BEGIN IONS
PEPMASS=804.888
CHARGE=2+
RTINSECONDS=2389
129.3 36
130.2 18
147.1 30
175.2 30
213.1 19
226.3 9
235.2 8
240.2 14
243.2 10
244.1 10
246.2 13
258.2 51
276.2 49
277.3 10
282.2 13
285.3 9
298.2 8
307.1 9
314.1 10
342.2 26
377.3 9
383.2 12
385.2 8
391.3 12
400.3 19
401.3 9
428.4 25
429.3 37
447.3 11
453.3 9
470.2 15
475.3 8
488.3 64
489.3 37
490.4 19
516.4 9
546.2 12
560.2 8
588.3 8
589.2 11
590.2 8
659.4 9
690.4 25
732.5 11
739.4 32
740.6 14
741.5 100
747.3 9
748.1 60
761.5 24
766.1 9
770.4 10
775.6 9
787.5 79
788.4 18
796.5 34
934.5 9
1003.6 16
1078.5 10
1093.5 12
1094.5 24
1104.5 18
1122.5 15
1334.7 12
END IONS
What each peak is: 147.1 (y1 +K) | 276.2 (y2 +E) | 391.3 (y3 +D) | 488.3 (y4 +P) | 589.2 (y5 +T) | 747.3 (y7 +AS) | 400.3 (b3 +DKR) | 129.3 (y1-H2O) | 258.2 (y2-H2O) | 470.2 (y4-H2O) | 659.4 (y6-NH3) | 1094.5 (y10-H2O) | 226.3 (b2-H2O) | 383.2 (b3-NH3) | 1003.6 (b9-NH3) | 1104.5 (b10-NH3)
Call: DKRPFSMASTPDEK
Estimated probability: 0.99
Other candidates: -
Mods: none; Monoisotopic mass: 1607.7614 Da; Cleavages seen: 7 of 13; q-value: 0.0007

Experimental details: Recorded for this sample: organism: Salmonella enterica serovar Typhimurium; material: cells; medium: M9CA medium with glucose. Digestion was done with trypsin. Acquired on Orbitrap Fusion Lumos. Expect fragment mass errors of up to 0.5 m/z.